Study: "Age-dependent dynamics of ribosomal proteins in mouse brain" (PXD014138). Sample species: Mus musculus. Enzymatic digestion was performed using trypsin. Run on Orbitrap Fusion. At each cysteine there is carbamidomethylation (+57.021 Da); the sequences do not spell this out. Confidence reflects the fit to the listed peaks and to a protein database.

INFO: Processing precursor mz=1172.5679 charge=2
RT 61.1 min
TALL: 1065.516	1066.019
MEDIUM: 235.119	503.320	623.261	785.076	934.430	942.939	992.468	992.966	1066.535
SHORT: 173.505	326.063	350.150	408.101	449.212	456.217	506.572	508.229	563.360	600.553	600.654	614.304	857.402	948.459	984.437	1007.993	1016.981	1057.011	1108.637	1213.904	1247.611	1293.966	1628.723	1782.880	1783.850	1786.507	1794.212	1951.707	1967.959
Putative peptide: VDPHLCDFLESHYLDKEVK (prob. 0.90)
Modified residues: only the fixed ones; Formula: C105H158N26O33S; Intensity explained: 49%; Backbone bonds with an ion: 6 of 18; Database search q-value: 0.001; From protein: Ferritin (Q3THE6); Protein's organism: Mus musculus; Observed mass: 2343.121 Da; Residues whose order the peaks leave open: V1-D2, L5-F8, E10-D15, K16-K19
Labelled peaks:
ion	m/z
b4	449.212
y4	503.320
internal-PHLC	508.229
internal-PHLCD	623.261
y15++	948.459
b8	984.437
y16-H2O++	1007.993
y16++	1016.981
y17-NH3++	1057.011
y17++	1065.516
y17++ isotope	1066.019
y10	1247.611